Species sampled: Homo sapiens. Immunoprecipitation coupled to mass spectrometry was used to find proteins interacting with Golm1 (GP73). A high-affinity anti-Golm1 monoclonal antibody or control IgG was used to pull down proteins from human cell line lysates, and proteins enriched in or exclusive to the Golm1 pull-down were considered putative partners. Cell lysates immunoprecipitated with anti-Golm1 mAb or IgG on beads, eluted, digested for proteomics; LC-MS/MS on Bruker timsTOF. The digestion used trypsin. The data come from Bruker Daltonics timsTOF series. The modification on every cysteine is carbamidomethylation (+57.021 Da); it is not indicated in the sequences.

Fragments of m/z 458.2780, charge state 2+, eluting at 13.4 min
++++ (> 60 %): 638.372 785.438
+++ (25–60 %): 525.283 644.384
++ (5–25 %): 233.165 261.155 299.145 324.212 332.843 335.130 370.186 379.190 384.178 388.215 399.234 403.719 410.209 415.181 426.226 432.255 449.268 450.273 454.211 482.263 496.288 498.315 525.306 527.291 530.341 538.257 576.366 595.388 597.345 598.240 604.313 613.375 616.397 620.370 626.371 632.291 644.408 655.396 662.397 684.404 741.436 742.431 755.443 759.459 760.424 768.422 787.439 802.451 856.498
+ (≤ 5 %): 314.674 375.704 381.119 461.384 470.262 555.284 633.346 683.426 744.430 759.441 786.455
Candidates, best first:
1) IFIRNPR - 0.85
PTMs: none; Intensity explained: 41%; Bond coverage: 4 of 6; Protein: Unconventional myosin-Ib (MYO1B, O43795); Position in protein: 685-691; Organism: Homo sapiens; Residues the ladder does not order: I1-F2, I3-R4
Peak identities: 655.396: y5, 261.155: b2, 530.341: b4, 644.384: b5, 741.436: b6, 525.283: y4-17, 638.372: y5-17, 785.438: y6-17, 626.371: b5-18, 233.165: a2, 449.268: precursor-18(2+)